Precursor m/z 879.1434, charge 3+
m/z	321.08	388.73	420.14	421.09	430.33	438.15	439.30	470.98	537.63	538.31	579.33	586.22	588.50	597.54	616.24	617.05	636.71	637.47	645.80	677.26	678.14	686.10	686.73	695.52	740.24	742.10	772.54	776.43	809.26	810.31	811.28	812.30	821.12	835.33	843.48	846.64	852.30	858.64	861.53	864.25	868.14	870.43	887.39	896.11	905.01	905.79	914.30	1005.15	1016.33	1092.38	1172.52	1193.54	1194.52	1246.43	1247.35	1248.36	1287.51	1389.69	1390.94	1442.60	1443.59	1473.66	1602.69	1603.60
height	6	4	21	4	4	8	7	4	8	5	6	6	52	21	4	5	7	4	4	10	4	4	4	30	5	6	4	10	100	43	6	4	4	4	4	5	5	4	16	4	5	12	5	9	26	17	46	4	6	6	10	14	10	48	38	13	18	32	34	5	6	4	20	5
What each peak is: y7+ (809.26) | y12+ (1246.43) | y14+ +PV (1442.60) | b4+ (677.26) | b5+ +V (776.43) | b9+ (1193.54) | b11+ +PV (1389.69) | b11++ (695.52) | b16++ (914.30) | b16-H2O++ (905.01) | b4+ isotope (678.14) | y7+ isotope (810.31) | b9+ isotope (1194.52) | y12+ isotope (1247.35)
Assignment: (tmtpro)-AVTTVTQSTPVPGPSVPPPEELQ, probability 90%
Mods: a TMTpro tag on the N-terminus | Molecular formula: C111[13C]7H192N26[15N]2O39 | Precursor error: +0.3 ppm | Matched intensity: 49% | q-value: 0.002 | From protein: Host cell factor 1 (HCFC1, P51610) | Taxon: Homo sapiens | Residues whose order the peaks leave open: A1-T4, T6-T9, P10-V11, P12-V16, P17-Q23

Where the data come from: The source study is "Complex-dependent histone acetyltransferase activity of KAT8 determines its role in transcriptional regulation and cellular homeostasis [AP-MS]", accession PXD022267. The origin of the sample is Homo sapiens. Sample conditions: strain: THP-1; material: cells, anti-FLAG immunoprecipitate; treatment: anti-FLAG pull-down; mixed bait: parental, FLAG-KANSL2, FLAG-KANSL3, FLAG-KAT8. The digest was prepared with trypsin. Mass spectrometer Orbitrap Fusion Lumos, fragmentation CID. Fragment tolerance: 0.5 m/z.